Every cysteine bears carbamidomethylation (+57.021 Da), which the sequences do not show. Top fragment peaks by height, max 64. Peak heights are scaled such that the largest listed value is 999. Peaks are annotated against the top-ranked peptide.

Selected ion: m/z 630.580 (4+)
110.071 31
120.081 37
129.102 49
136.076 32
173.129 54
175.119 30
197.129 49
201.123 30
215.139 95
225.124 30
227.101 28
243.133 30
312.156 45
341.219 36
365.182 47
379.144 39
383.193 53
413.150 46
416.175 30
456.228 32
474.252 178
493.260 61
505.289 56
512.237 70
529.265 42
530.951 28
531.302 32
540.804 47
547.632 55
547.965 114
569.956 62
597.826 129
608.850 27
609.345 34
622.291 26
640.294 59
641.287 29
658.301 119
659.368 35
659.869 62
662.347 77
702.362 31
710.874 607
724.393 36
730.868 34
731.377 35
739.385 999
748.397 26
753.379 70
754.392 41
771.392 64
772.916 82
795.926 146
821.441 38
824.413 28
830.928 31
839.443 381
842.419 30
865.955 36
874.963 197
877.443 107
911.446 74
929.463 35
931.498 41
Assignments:
y1: 175.12
y9++: 505.29
y10++: 540.80
y11++: 597.83
y12++: 662.35
y13++: 710.87
y13+++: 474.25
y14++: 739.39
y14+++: 493.26
y15++: 795.93
y15+++: 530.95
y16++: 839.44
y17++: 874.96
y18++: 931.50
b2: 243.13
b6: 658.30
b7: 771.39
b8: 842.42
b9: 929.46
y13-NH3++: 702.36
y14-NH3++: 730.87
y16-NH3++: 830.93
y17-H2O++: 865.96
b2-H2O: 225.12
b3-H2O: 312.16
b4-H2O: 383.19
b5-H2O: 512.24
b6-H2O: 640.29
b7-H2O: 753.38
b8-H2O: 824.41
b9-H2O: 911.45
a2: 215.14
LS-CO internal: 173.13
LS internal: 201.12
PE internal: 227.10
SAEQ internal: 416.18
Imm-H: 110.07
y14-NH3++ isotope: 731.38
Proposed sequence: ELSAEQIASLGPENAAAVTHAQRR (prob. 0.99)
Explained intensity: 77% | Backbone bonds with an ion: 12 of 23 | Precursor neutral mass: 2518.291 Da | Order not shown by the fragments: E1-L2, S3-Q6, A16-R23

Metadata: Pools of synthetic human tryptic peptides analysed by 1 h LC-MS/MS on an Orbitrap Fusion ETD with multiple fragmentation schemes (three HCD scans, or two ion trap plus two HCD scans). Experimental condition: run type: standard. The experiment used HCD for fragmentation. Material: synthetic peptides.